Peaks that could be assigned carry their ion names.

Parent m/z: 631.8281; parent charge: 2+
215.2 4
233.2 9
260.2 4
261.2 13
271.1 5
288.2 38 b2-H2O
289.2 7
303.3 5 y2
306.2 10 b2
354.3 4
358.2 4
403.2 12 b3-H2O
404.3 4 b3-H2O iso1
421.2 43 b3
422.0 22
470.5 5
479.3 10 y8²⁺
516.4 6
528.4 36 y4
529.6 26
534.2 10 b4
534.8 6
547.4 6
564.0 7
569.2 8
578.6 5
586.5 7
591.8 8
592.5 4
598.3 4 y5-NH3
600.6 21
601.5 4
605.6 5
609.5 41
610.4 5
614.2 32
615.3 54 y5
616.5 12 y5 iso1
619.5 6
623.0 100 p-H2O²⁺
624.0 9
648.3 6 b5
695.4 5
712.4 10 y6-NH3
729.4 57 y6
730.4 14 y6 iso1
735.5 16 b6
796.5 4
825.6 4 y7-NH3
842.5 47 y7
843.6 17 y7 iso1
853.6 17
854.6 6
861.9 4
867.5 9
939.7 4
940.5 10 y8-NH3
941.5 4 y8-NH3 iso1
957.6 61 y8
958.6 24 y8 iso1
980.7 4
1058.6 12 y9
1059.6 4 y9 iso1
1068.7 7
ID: (cam)-FTDLNSPQKR
Confidence: probable
PTMs: carbamidomethylation on the N-terminus
Calculated monoisotopic mass: 1261.6415 Da
Matched intensity: 65%
Cleavages seen: 7 of 9
Measured neutral mass: 1261.642 Da
Residues whose order the peaks leave open: P7-Q8, K9-R10

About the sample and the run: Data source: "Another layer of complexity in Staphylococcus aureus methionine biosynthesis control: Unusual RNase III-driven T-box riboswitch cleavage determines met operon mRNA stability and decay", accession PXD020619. The sample is from Staphylococcus aureus subsp. aureus str. Newman. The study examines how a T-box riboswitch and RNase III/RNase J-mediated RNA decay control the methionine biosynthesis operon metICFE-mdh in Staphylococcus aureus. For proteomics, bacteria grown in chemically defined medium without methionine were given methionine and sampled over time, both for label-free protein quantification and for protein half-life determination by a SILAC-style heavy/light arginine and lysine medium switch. The enzyme used for digestion was trypsin. Method used for fragmentation: CID. Low-resolution MS/MS; allow 0.5 m/z on fragment masses.